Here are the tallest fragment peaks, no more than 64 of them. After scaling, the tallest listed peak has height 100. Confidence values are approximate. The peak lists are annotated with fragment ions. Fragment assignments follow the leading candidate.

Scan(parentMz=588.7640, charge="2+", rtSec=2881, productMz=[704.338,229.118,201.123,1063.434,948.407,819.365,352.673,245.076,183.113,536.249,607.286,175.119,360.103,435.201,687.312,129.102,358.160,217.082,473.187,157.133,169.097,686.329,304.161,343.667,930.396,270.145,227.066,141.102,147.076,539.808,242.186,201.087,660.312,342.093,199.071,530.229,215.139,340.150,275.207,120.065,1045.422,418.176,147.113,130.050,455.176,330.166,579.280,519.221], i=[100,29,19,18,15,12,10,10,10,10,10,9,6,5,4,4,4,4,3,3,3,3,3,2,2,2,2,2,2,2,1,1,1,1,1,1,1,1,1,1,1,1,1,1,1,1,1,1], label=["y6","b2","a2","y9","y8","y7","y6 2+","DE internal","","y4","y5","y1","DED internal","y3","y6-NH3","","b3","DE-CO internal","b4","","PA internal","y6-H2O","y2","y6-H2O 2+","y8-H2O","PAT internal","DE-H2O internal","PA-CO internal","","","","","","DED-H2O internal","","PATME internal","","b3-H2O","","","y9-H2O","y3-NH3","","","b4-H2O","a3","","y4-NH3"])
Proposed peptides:
  LDEDPATMER - very high
Molecular formula: C47H77N13O20S | Precursor error: +0.5 ppm | Explained intensity: 90% | Neutral mass: 1175.513 Da

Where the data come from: Derived from Marchantia polymorpha. The digest was prepared with trypsin. Mass spectrometer: Orbitrap Exploris 480. Fragmentation method: HCD.